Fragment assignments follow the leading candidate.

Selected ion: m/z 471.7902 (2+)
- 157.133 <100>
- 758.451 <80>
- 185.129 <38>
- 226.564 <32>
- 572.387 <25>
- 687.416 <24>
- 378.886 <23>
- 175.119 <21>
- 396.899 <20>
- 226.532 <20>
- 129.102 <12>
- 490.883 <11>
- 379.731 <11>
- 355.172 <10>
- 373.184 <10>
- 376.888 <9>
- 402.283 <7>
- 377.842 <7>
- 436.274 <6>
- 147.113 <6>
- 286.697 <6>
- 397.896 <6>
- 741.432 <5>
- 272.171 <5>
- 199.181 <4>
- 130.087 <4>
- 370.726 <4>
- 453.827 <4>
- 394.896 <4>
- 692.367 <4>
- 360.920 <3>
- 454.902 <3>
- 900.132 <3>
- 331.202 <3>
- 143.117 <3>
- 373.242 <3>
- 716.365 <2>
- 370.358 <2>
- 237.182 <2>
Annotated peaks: 175.119 y1 +R; 402.283 y3 +VK; 572.387 y5 +GL; 286.697 y5^2; 687.416 y6 +D; 758.451 y7 +A; 379.731 y7^2; 436.274 y8^2 +I; 185.129 b2 +AI; 741.432 y7-NH3; 370.726 y7-H2O^2; 157.133 a2
Best hit: AIADGLVKR
Probability: 50%
Next best: AIADGIVKR (confidence 50%)
Mass alone cannot separate the I and L versions.
Measured neutral mass: 941.566 Da

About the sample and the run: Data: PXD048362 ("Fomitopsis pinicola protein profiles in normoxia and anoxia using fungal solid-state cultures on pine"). The sample analysed here came from Fomitopsis pinicola. The enzyme used for digestion was trypsin. Acquired on Orbitrap Exploris 480.